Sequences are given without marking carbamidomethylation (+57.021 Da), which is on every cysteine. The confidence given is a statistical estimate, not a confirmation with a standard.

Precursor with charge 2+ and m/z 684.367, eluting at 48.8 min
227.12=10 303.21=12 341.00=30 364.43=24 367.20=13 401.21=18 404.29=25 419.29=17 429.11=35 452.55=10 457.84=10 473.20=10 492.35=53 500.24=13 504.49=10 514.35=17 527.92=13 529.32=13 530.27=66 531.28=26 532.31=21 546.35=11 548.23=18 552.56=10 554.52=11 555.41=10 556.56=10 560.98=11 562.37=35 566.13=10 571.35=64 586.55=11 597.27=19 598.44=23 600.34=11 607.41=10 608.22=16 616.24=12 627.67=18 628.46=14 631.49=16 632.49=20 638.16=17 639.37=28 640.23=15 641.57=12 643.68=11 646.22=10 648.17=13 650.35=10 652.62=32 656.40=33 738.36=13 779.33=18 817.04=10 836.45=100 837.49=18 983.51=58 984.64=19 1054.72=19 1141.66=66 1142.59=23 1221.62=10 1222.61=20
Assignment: LLSAFGM[+15.9949]EVTGVK
Estimated probability: 0.99
Modifications: oxidation on M7
Molecular formula: C61H102N14O19S
Theoretical neutral mass: 1366.7166 Da
Share of listed intensity explained: 41%
Residues the ladder does not order: E8-V9, G11-V12
Fragment ions: 303.21 -> y(3); 404.29 -> y(4); 632.49 -> y(6); 779.33 -> y(7); 836.45 -> y(8); 983.51 -> y(9); 492.35 -> y(9)^2; 527.92 -> y(10)^2; 1141.66 -> y(11); 227.12 -> b(2); 532.31 -> b(5); 1221.62 -> b(12); 367.20 -> b(4)-H2O; 514.35 -> b(5)-H2O; 571.35 -> y(11)^2 or b(6)-H2O; 837.49 -> y(8) iso1; 984.64 -> y(9) iso1; 1142.59 -> y(11) iso1

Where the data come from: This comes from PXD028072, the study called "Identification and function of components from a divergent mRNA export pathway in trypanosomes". Biological source: Trypanosoma cruzi Dm28c. Recorded for this sample: strain: Dm28c; genotype: wild type. Digest: trypsin. The instrument used was LTQ Orbitrap XL ETD. MS2 resolution: low (0.5 m/z tolerance).